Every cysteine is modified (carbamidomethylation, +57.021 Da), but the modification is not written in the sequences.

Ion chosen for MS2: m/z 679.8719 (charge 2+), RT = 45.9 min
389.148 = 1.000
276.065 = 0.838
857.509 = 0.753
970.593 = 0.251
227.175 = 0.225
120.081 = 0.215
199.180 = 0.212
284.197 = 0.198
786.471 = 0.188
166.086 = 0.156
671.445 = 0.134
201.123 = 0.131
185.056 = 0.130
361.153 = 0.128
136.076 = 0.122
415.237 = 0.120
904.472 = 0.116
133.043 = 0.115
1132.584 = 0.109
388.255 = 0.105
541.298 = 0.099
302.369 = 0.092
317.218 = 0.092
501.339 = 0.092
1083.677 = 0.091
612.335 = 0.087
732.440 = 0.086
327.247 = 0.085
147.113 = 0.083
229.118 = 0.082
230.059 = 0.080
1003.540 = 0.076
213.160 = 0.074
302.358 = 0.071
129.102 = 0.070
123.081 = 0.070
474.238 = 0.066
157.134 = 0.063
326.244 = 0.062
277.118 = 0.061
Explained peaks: 129.102 = y1-H2O, 133.043 = a1, 147.113 = y1, 199.180 = int(LI-CO), 201.123 = int(DL-CO), 227.175 = int(LI), 229.118 = int(DL), 276.065 = b2, 284.197 = int(GIL), 317.218 = y3, 361.153 = a3, 388.255 = y4, 389.148 = b3, 501.339 = y5, 671.445 = y7, 786.471 = y8, 857.509 = y9, 970.593 = y10, 1083.677 = y11
Peptide call: CDLIADGILAAVK 99%
Modifications: only the fixed ones
Chemical formula: C59H103N15O19S
Precursor error: +1.3 ppm
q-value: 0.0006
Precursor neutral mass: 1357.729 Da

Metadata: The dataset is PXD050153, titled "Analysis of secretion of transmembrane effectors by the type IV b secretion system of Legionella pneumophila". Organism(s): Legionella pneumophila. Protease for the digest: trypsin. The instrument was Q Exactive, and the fragmentation method was HCD.